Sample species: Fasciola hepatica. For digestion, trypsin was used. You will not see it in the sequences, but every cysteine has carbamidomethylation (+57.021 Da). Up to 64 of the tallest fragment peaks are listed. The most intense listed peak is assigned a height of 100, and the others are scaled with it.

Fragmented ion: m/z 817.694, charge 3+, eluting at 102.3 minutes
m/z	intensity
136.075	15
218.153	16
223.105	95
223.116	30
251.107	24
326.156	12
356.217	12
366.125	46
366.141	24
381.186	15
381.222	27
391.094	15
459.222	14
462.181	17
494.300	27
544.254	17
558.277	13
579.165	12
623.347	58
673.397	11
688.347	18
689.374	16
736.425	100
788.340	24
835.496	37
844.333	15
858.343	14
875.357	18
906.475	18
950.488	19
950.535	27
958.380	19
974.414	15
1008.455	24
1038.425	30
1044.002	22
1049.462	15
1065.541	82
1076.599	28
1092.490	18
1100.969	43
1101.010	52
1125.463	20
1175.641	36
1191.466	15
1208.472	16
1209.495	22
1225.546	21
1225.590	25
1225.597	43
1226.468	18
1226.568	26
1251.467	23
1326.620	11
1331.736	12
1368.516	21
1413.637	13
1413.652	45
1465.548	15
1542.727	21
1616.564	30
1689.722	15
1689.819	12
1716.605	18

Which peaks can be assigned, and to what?
218.153 → y2
381.222 → y3
494.300 → y4
623.347 → y5
736.425 → y6
835.496 → y7
950.535 → y8
1065.541 → y9
1225.590 → y10
1326.620 → y11
1413.652 → y12
1542.727 → y13
1100.969 → y19++
251.107 → b2
366.125 → b3
1038.425 → b9
1125.463 → b10
1616.564 → b14
858.343 → b15++
1092.490 → y19-NH3++
1208.472 → b11-H2O
1368.516 → b12-H2O
223.105 → a2
356.217 → int(LEL)
391.094 → int(CDD)
136.075 → immonium Y

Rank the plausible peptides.
SYDASTHFESTCDDVLELYAK, very strong

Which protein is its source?
Rab GDP dissociation inhibitor (D915_001249, A0A4E0RG70), residues 419 to 439.

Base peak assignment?
m/z 736.425 is due to y6, that is, the last 6 residues (LELYAK), charge 1+.

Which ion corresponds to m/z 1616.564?
Ion: b14. m/z: 1616.564. Corresponds to the first 14 residues (SYDASTHFESTCDD), charge 1+.